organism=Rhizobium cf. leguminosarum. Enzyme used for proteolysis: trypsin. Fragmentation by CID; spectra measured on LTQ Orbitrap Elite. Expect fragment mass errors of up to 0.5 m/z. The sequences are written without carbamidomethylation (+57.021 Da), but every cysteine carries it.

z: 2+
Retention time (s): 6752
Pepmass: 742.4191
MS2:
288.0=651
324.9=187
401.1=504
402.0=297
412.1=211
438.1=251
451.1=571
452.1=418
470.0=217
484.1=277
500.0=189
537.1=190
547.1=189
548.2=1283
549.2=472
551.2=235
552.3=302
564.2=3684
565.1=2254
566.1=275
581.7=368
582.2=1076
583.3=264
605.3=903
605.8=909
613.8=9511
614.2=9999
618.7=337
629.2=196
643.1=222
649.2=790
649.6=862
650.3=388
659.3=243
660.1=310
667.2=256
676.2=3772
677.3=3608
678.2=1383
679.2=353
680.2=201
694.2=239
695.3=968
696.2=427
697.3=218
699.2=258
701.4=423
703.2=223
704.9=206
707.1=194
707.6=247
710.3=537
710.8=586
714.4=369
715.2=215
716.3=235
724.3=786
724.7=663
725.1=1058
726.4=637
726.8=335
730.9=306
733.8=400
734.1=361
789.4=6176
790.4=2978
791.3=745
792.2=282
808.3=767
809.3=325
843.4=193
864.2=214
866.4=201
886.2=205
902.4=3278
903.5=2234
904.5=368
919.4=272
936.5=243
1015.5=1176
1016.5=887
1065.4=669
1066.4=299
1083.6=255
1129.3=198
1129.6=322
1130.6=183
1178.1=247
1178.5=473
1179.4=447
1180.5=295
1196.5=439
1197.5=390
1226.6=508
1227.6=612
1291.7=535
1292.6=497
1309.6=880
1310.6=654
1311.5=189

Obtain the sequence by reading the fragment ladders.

The precursor m/z of 742.4191 at charge 2+ translates to a neutral mass of 1482.824 Da.

y series from the C-terminal end, starting value H2O + H+ (19.018):
y 401.1: +382.1 = residues left unassigned
y 548.2: +147.1 = a gap consistent with F, or M(+15.99)
y 676.2: +128.0 = K/Q
y 789.4: +113.2 = L/I
y 902.4: +113.0 = L/I
y 1015.5: +113.1 = L/I
y 1129.6: +114.1 = N
y 1226.6: +97.0 = P
Gap between the last y ion and the whole peptide (MH+): 257.2 = maybe A + W, or C(+57.02) + P, or E + K/Q, or R + T; order not shown

b ladder from the N-terminus, baseline proton = 1.007:
b 582.2: +581.2 = residues left unassigned
b 695.3: +113.1 = L/I
b 808.3: +113.0 = L/I
b 936.5: +128.2 = K/Q
b 1196.5: +260.0 = maybe E + M, or F + L/I, or L/I + M(+15.99), or P + Y; order not shown
b 1309.6: +113.1 = L/I
(MH+ - H2O) less the final b ion: 156.2 = R

Between the cleavages of b 1196.5 and y 401.1, by the precursor mass: 112.8 = L/I

Putting the steps together: [257.2 Da]PNLLL(K/Q)[147.1 Da]LLR. This is not a full sequence. Leu and Ile weigh the same, so both are written L.

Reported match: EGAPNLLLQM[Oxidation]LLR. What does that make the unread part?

Gap 257.2 -> EGA (257.101)
Gap 147.1 -> M[Oxidation] (147.035)
The whole peptide comes to 1482.823 Da, against 1482.824 measured.

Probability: 99%
Peak annotations: 401.1 is y(3), 451.1 is b(5)-H2O, 548.2 is y(4), 549.2 is y(4) 13C, 564.2 is b(6)-H2O, 582.2 is b(6), 583.3 is b(6) 13C, 614.2 is y(10)++, 649.6 is y(11)++, 659.3 is y(5)-NH3, 667.2 is a(7), 676.2 is y(5), 695.3 is b(7), 696.2 is b(7) 13C, 789.4 is y(6), 808.3 is b(8), 809.3 is b(8) 13C, 902.4 is y(7), 903.5 is y(7) 13C, 919.4 is b(9)-NH3, 936.5 is b(9), 1015.5 is y(8), 1016.5 is y(8) 13C, 1065.4 is b(10)-H2O, 1129.6 is y(9), 1130.6 is y(9) 13C, 1178.5 is b(11)-H2O, 1196.5 is b(11), 1197.5 is b(11) 13C, 1226.6 is y(10), 1291.7 is b(12)-H2O, 1309.6 is b(12), 1310.6 is b(12) 13C